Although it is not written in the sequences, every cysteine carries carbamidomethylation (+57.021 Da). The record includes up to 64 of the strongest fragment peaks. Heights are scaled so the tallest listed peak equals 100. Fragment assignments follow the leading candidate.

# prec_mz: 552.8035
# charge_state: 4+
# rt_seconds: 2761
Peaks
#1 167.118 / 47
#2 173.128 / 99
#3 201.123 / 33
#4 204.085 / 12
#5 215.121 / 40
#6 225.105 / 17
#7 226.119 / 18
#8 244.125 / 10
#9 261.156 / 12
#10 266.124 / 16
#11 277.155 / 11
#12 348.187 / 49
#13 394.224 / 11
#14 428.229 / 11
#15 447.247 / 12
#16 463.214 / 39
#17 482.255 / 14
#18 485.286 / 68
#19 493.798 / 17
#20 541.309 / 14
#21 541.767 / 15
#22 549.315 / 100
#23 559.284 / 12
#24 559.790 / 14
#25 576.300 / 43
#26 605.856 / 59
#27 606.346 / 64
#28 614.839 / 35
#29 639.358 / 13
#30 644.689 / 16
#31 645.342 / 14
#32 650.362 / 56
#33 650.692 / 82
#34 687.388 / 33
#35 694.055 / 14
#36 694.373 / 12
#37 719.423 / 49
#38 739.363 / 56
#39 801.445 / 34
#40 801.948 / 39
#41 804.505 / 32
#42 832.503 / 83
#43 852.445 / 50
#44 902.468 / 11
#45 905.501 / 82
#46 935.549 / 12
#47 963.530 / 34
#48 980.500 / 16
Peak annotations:
  261.156 y2
  348.187 y3
  463.214 y4
  576.300 y5
  739.363 y6
  852.445 y7
  980.500 y8
  559.284 y9++
  650.362 y17+++
  244.125 y2-NH3
  605.856 b11-H2O++
  606.346 b11-NH3++
  482.255 internal MPPR
  559.790 y9++ iso1
  650.692 y17+++ iso1
Call: KMPPRVPTAIHQLYLDSNK (confidence 99%)
Modified residues: none
Molecular formula: C99H162N28O27S
Calculated mass: 2207.1885 Da
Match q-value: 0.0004
Protein: Prolargin (PRELP, P51888)
Position in protein: 235-253
Order taken from the database: K1-M2, P3-I10, N18-K19

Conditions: Species: Homo sapiens. Sample conditions: material: aortic valve leaflet; extract: 4 M guanidine hydrochloride extract (core matrisome), deglycosylated. The protease used was trypsin. For these measurements the instrument was Q Exactive HF and fragmentation was done by HCD.